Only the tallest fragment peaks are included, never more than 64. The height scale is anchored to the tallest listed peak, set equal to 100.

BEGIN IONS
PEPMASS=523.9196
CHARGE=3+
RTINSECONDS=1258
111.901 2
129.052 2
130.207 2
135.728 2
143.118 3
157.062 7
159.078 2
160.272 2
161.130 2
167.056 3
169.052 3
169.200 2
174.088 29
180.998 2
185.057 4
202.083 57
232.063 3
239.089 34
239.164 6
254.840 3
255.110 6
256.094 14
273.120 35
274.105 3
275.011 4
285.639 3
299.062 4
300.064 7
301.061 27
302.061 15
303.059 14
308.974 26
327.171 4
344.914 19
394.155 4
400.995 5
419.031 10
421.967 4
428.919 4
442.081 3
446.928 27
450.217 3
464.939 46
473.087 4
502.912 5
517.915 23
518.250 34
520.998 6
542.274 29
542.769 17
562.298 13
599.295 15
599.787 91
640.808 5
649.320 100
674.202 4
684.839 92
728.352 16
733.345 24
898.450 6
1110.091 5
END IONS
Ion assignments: y5 = 562.298 | y8 = 898.450 | y10^2 = 542.274 | y11^2 = 599.787 | y12^2 = 649.320 | y13^2 = 684.839 | y14^2 = 728.352 | b2 = 202.083 | b3 = 273.120 | y12-17^2 = 640.808 | b2-17 = 185.057 | b3-18 = 255.110 | b3-17 = 256.094 | a2 = 174.088 | prec-18^3 = 517.915 | prec-17^3 = 518.250 | int SA = 159.078
Suggested sequence: NSAVN(deam)GQAHQSVSNR
Conf.: very likely
Chemical formula: C61H100N24O25
Calculated mass: 1568.7291 Da
Precursor error: +5.0 ppm
Protein: E3 ubiquitin-protein ligase ZSWIM2 (ZSWIM2, Q8NEG5)
Protein's organism: Homo sapiens
Order taken from the database: G6-Q7, A8-Q10, S11-R15

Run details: Species: Homo sapiens. Enzyme used for proteolysis: trypsin. Precursor fragmentation: HCD.